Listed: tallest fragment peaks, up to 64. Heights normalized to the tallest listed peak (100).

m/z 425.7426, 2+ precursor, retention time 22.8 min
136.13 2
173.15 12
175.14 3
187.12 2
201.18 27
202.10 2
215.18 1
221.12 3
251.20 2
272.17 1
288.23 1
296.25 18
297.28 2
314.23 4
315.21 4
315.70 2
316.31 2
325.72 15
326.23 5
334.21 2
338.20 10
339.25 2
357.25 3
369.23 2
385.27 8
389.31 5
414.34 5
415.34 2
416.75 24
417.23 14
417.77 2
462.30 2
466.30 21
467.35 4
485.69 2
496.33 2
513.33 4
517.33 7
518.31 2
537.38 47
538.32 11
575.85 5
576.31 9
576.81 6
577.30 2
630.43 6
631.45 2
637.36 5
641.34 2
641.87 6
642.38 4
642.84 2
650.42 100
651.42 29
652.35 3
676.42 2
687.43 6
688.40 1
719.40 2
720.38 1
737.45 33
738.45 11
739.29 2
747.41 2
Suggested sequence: ISLAQYR - 99%
PTMs: none | Formula: C38H63N11O11 | Monoisotopic mass: 849.4709 Da | Mass error: -0.2 ppm | Intensity explained: 74% | Cleavages seen: 6 of 6 | Protein: ATP synthase subunit alpha (atpA, B7GTZ1) | Position in protein: 397-403 | Measured neutral mass: 849.471 Da
Matched peaks:
ion	m/z
Y immonium	136.13
a2	173.15
y1	175.14
b2	201.18
b3-H2O	296.25
b3	314.23
y5++	325.72
y2	338.20
a4	357.25
b4	385.27
precursor-H2O++	416.75
y3	466.30
y3 13C	467.35
b5	513.33
y4	537.38
y4 13C	538.32
y5	650.42
y5 13C	651.42
b6	676.42
y6-H2O	719.40
y6	737.45
y6 13C	738.45

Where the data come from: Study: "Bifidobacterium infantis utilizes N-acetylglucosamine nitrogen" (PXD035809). Organisms in this study: Bifidobacterium longum subsp. infantis and Bifidobacterium longum subsp. infantis ATCC 15697 = JCM 1222 = DSM 20088. Conditions of this sample: strain: ATCC 15697 (UMA 272); material: cells; medium: modified MRS with L-cysteine 0.03% only; time: mid-exponential phase. Digest: trypsin. Instrument | Orbitrap Fusion. Fragment m/z values are accurate only to about 0.5.